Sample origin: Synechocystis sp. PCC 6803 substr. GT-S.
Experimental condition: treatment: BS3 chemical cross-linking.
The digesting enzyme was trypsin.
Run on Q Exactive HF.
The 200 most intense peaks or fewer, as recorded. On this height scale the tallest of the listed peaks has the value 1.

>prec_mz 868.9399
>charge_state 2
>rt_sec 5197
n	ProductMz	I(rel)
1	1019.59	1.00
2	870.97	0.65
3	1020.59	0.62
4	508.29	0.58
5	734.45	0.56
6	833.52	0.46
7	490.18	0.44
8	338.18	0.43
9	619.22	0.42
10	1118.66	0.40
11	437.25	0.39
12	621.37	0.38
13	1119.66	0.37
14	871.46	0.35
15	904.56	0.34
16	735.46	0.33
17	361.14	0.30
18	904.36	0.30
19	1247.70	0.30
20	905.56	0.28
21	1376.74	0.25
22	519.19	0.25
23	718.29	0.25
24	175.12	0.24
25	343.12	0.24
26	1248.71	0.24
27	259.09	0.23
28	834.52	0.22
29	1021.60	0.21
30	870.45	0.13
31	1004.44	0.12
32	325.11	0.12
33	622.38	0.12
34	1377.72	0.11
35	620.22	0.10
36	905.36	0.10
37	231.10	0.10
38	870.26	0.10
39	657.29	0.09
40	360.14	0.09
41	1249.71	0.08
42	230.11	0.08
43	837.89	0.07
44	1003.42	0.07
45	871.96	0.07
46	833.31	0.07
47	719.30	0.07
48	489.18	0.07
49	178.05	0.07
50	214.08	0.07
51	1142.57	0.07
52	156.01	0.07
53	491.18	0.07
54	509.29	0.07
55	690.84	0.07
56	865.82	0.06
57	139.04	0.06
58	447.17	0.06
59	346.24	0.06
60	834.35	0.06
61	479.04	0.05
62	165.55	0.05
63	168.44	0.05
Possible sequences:
#1 (carb)-STEEEVDAVILAVYR, 90%
Calculated mass: 1735.8628 Da
Error: +1.4 ppm
Backbone bonds with an ion: 12 of 14
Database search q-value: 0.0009
Source protein: Phycobilisome 32.1 kDa linker polypeptide, phycocyanin-associated, rod 2 (cpcC2, P73204)
Order taken from the database: S1-E3
Matched peaks: 175.12 -> y(1)+, 214.08 -> b(2)-H2O+, 231.10 -> TE internal, 259.09 -> EE internal, 338.18 -> y(2)+, 343.12 -> b(3)-H2O+, 360.14 -> TEE internal, 361.14 -> b(3)+, 437.25 -> y(3)+, 489.18 -> TEEE internal, 490.18 -> b(4)+, 491.18 -> b(4)+ isotope, 508.29 -> y(4)+, 509.29 -> y(4)+ isotope, 619.22 -> b(5)+, 620.22 -> b(5)+ isotope, 621.37 -> y(5)+, 622.38 -> y(5)+ isotope, 718.29 -> b(6)+, 719.30 -> b(6)+ isotope, 734.45 -> y(6)+, 735.46 -> y(6)+ isotope, 833.31 -> b(7)+, 833.52 -> y(7)+, 834.52 -> y(7)+ isotope, 904.36 -> b(8)+, 904.56 -> y(8)+, 905.36 -> b(8)+ isotope, 905.56 -> y(8)+ isotope, 1003.42 -> b(9)+, 1019.59 -> y(9)+, 1020.59 -> y(9)+ isotope, 1118.66 -> y(10)+, 1247.70 -> y(11)+, 1248.71 -> y(11)+ isotope, 1249.71 -> y(11)+ 2nd isotope, 1376.74 -> y(12)+